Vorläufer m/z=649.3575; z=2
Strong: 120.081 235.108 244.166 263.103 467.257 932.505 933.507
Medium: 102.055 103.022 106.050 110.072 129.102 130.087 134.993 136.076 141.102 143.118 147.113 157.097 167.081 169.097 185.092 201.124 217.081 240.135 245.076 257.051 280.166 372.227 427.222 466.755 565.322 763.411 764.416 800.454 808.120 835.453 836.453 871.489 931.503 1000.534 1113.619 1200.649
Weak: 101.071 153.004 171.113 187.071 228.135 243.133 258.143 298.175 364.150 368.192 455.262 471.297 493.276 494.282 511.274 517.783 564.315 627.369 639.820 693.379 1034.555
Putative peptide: PSLEASLEVGAPK (very high, 99%)
Elemental formula: C57H96N14O20 | Theoretical neutral mass: 1296.6925 Da | Share of listed intensity explained: 33% | Backbone bonds with an ion: 9 of 12 | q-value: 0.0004 | Protein match: AHNAK nucleoprotein 2 (Ahnak2, A0A7N9VR94) | Precursor neutral mass: 1296.700 Da | Residues whose order the peaks leave open: S6-E8, G10-A11
Interpreted peaks:
m/z 147.113: y1
m/z 244.166: y2
m/z 372.227: y4
m/z 471.297: y5
m/z 800.454: y8
m/z 871.489: y9
m/z 1000.534: y10
m/z 1113.619: y11
m/z 1200.649: y12
m/z 185.092: b2
m/z 298.175: b3
m/z 427.222: b4
m/z 129.102: y1-H2O
m/z 130.087: y1-NH3
m/z 167.081: b2-H2O
m/z 280.166: b3-H2O
m/z 157.097: a2
m/z 228.135: int. VGA
m/z 102.055: imm(E)

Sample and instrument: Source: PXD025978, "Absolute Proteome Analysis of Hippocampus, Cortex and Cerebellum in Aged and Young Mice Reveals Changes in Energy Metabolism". The sample was obtained from Mus musculus. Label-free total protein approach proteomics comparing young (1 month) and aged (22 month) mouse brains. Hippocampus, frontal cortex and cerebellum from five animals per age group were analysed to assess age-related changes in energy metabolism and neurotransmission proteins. Sample conditions: strain: C57BL/10J; extract: SDS lysate, MED FASP LysC and trypsin digest. Protease used: trypsin. Note that the data were acquired on Q Exactive HF with HCD fragmentation.